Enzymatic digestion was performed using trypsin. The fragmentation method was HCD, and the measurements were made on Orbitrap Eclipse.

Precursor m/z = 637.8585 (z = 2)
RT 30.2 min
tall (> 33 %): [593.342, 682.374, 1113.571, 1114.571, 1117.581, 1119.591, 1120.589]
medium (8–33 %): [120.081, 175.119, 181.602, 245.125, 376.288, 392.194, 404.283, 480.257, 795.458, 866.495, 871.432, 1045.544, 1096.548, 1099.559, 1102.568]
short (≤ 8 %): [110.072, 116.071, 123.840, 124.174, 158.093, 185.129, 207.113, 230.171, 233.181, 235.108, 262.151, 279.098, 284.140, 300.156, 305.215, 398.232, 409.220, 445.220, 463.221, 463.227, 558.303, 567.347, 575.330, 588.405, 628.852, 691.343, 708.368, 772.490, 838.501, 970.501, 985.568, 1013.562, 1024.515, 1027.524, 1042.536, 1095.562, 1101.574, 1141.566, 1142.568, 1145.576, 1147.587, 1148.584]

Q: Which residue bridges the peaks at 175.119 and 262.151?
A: Difference 87.032, in line with serine (S) (residue mass 87.032).

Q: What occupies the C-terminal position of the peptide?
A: Arginine, symbol R.

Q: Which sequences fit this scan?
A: (tmtpro)-VYDIAFSR (prob. 0.99)

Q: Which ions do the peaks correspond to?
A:
m/z 120.081: imm(F)
m/z 158.093: y(1)-NH3+
m/z 175.119: y(1)+
m/z 185.129: internal IA
m/z 207.113: internal FS-CO
m/z 235.108: internal FS
m/z 245.125: y(2)-NH3+
m/z 262.151: y(2)+
m/z 279.098: internal YD
m/z 300.156: internal DIA
m/z 305.215: whole tag
m/z 376.288: a(1)+
m/z 392.194: y(3)-NH3+
m/z 404.283: b(1)+
m/z 409.220: y(3)+
m/z 463.221: internal YDIA
m/z 463.227: y(4)-NH3+
m/z 480.257: y(4)+
m/z 567.347: b(2)+
m/z 575.330: y(5)-H2O+
m/z 593.342: y(5)+
m/z 628.852: precursor-H2O++
m/z 682.374: b(3)+
m/z 691.343: y(6)-NH3+
m/z 708.368: y(6)+
m/z 795.458: b(4)+
m/z 838.501: a(5)+
m/z 866.495: b(5)+
m/z 871.432: y(7)+
m/z 985.568: a(6)+
m/z 1013.562: b(6)+

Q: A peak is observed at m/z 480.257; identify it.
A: m/z 480.257: y(4)+, the last 4 residues (AFSR), charge 1+.